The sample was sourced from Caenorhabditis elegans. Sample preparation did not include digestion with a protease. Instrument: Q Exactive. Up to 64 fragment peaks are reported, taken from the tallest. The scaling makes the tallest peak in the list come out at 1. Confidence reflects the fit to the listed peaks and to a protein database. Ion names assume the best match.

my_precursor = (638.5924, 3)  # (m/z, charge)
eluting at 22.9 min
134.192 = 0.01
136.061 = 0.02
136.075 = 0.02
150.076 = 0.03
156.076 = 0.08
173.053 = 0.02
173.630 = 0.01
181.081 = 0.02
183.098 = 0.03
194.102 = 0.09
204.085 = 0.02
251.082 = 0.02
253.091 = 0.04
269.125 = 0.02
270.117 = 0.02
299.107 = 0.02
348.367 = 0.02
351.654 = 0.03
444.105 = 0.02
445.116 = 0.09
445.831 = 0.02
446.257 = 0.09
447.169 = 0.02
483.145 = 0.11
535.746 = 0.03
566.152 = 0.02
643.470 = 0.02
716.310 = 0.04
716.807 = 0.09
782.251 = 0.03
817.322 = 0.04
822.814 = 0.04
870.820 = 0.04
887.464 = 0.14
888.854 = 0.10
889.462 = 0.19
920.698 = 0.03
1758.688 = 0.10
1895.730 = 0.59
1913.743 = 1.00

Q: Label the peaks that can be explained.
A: 156.076 (y1) | 253.091 (b2) | 270.117 (y2) | 351.654 (y6^2) | 447.169 (y4-NH3) | 483.145 (b4) | 716.310 (y13^2) | 782.251 (b7) | 817.322 (y7) | 822.814 (b15^2) | 888.854 (y16^2) | 1758.688 (b16) | 1913.743 (parent)

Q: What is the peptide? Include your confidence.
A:
  HDDDPSDTTIDHTGHNH: high

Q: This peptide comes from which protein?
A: Filaggrin-like (CELE_F40F8.5, H2L2A2), residues 241 to 257.